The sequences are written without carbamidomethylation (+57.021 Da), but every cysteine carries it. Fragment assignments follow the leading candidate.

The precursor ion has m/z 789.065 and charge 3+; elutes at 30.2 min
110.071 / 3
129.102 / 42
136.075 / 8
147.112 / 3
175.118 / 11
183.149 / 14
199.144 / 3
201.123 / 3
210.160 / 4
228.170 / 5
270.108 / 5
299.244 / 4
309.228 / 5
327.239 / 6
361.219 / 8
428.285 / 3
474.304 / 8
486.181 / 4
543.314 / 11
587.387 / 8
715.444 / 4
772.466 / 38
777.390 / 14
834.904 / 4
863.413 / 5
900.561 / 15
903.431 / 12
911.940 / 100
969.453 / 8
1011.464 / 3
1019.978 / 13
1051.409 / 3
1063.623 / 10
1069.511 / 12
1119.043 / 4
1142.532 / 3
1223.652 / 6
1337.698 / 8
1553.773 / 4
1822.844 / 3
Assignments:
136.075  immonium Y
175.118  y1
199.144  int VV
201.123  int VT
210.160  b2-H2O
228.170  b2
270.108  int DPG
299.244  a3
309.228  b3-H2O
327.239  b3
361.219  y3
428.285  b4
474.304  y4
486.181  int PGDSE
543.314  b5
587.387  y5
715.444  y6
772.466  y7
777.390  y13^2
834.904  y14^2
863.413  y15^2
900.561  y8
903.431  y16-NH3^2
911.940  y16^2
969.453  y17^2
1011.464  b10-NH3
1019.978  y18^2
1063.623  y9
1069.511  y19^2
1119.043  y20^2
1142.532  b11
1223.652  y10
1337.698  y11
1553.773  y13
Shortlist:
* KVVTDPGDSENCYKGQILSVR	near certain, 99%
Modified residues: only the fixed ones
Elemental formula: C100H165N29O35S
Explained intensity: 84%
Protein: DNA-directed RNA polymerase subunit beta' (rpoC, A0A2G9IHY2)
Protein positions: 1311-1331
Organism: Prevotella intermedia
Observed mass: 2364.173 Da

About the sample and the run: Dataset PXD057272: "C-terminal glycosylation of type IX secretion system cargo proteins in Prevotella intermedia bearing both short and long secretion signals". organism=Prevotella intermedia ATCC 25611 = DSM 20706. Recorded for this sample: strain: ATCC 25611; medium: brain-heart infusion and tryptic soy broth with hemin, vitamin K and cysteine; time: 24 h growth. Proteolytic enzyme: trypsin. Note that the instrument was Orbitrap Fusion Lumos.